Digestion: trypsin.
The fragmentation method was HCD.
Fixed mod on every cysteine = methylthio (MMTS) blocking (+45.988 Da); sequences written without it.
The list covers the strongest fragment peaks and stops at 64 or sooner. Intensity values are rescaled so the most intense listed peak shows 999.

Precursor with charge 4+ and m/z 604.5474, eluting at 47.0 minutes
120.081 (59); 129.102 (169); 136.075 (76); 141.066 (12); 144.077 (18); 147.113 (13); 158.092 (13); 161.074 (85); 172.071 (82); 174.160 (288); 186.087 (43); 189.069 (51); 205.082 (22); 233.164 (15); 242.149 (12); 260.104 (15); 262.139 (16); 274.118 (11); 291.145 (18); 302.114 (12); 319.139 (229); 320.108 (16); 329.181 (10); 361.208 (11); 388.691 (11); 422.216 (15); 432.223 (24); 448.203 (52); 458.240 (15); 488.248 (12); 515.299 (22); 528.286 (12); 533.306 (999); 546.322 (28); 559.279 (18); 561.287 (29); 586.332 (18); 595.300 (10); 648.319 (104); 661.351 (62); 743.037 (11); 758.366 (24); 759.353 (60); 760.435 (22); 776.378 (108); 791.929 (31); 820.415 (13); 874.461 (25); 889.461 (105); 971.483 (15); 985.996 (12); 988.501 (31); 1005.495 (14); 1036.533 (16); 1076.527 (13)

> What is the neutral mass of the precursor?
The m/z less the proton mass (1.00728), all multiplied by 4, is 2414.160 Da.

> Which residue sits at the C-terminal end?
Lysine (K).

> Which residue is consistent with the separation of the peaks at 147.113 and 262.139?
gap=115.026; residue=aspartate (D); residue mass=115.027

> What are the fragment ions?
mz,ion
120.08,Imm-F
129.10,y(1)-H2O
136.08,Imm-Y
147.11,y(1)
161.07,a(2)
189.07,b(2)
260.10,b(3)
262.14,y(2)
361.21,y(3)
546.32,y(5)
661.35,y(6)
743.04,y(21)+++
776.38,y(14)++
874.46,y(8)
971.48,y(9)-NH3
986.00,y(18)++
988.50,y(9)

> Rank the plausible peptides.
  GMANASGFKIDTAYNNVN(deam)GKVDK, probability 98%

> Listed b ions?
b2 and b3.

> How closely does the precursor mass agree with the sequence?
The error is +2.8 ppm relative to the theoretical m/z of 604.5457.